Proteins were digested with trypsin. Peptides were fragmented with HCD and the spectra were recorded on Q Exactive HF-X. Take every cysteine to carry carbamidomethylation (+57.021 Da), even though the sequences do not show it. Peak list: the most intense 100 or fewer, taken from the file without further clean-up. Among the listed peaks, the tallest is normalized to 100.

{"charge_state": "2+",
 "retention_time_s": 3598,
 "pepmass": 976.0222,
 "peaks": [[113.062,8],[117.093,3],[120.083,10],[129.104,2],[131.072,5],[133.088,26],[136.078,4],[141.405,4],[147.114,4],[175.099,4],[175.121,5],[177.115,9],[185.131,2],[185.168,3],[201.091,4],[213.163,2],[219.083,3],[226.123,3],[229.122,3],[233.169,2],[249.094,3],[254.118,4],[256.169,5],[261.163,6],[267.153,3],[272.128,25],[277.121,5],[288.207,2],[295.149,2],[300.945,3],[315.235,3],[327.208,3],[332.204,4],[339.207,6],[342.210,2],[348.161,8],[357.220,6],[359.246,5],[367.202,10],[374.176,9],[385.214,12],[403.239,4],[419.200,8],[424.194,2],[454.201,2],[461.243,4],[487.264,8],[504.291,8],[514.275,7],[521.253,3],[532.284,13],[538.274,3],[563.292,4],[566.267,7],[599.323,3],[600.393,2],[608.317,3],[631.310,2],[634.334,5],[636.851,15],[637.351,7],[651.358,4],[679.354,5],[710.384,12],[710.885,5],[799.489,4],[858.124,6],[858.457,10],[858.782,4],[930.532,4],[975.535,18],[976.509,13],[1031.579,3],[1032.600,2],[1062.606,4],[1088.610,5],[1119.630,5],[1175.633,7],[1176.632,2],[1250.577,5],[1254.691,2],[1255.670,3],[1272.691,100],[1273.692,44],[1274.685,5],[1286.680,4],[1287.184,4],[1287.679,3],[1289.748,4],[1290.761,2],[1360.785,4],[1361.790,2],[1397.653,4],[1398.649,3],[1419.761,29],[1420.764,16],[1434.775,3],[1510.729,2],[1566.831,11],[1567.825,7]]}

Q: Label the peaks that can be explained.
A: 175.121 y1+ +R; 288.207 y2+ +L; 359.246 y3+ +A; 600.393 y5+ +QI; 799.489 y7+ +AQ; 930.532 y8+ +M; 1031.579 y9+ +T; 1088.610 y10+ +G; 1175.633 y11+ +S; 1272.691 y12+ +P; 636.851 y12++; 1419.761 y13+ +F; 710.384 y13++; 1566.831 y14+ +F; 201.091 b2+ +EA; 272.128 b3+ +A; 385.214 b4+ +L; 532.284 b5+ +F; 679.354 b6+ +F; 1254.691 y12-H2O+; 1255.670 y12-NH3+; 254.118 b3-H2O+; 367.202 b4-H2O+; 514.275 b5-H2O+; 357.220 a4+; 504.291 a5+; 651.358 a6+; 185.131 internal AL; 233.169 internal LF-CO; 256.169 internal AAL; 261.163 internal LF; 267.153 internal FF-CO; 295.149 internal FF; 332.204 internal ALF; 403.239 internal AALF; 120.083 immonium F; 637.351 y12++ 13C; 710.885 y13++ 13C; 1176.632 y11+ 13C; 1273.692 y12+ 13C; 1274.685 y12+ 13C2; 1420.764 y13+ 13C; 1567.825 y14+ 13C

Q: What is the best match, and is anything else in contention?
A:
1. EAALFFPSGTMAQQIALR (almost certain, 99%)
Further peaks fit a co-eluting peptide: IVNLLFSSQDEWGNLSK, charge 2, m/z 975.52; its peaks: 147.114 y1+; 213.163 b2+; 327.208 b3+; 1250.577 y11+; 1397.653 y12+; 1510.729 y13+